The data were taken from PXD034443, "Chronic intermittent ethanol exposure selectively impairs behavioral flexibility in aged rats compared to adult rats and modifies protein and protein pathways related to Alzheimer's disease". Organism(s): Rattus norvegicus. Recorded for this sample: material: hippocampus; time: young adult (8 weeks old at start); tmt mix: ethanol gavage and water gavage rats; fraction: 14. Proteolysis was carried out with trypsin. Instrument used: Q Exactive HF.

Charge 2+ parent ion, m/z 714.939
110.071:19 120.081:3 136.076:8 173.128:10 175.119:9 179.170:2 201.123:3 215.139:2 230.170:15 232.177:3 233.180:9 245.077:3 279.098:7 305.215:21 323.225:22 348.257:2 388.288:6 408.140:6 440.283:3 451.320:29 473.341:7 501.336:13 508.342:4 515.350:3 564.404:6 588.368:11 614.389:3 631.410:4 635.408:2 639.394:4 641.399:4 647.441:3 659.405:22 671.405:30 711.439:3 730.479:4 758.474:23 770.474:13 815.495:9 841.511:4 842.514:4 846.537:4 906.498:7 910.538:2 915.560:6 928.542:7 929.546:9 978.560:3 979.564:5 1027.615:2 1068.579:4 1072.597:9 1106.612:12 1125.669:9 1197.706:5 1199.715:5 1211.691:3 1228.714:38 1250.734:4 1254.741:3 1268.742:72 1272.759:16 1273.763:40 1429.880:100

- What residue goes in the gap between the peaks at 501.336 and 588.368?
  The interval measures 87.032 and matches serine (S), residue mass 87.032.

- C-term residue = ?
  It is lysine (K).

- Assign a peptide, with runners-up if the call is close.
  #1 (tmtpro)-PVSAVGYK(tmtpro) | 99%

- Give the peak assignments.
  imm Y	136.08
intact tag	305.22
y1	451.32
a2	473.34
b2	501.34
b3	588.37
y2	614.39
a4	631.41
b4-H2O	641.40
b4	659.41
y3	671.41
a5	730.48
b5	758.47
y4	770.47
b6	815.50
y5	841.51
y6-H2O	910.54
y6	928.54
b7	978.56
y7	1027.62

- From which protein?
  Kinesin-like protein (Kif3b, A0ABK0LAF7), residues 629 to 636.

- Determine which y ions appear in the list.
  y1, y2, y3, y4, y5, y6 and y7.

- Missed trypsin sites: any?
  No missed cleavages.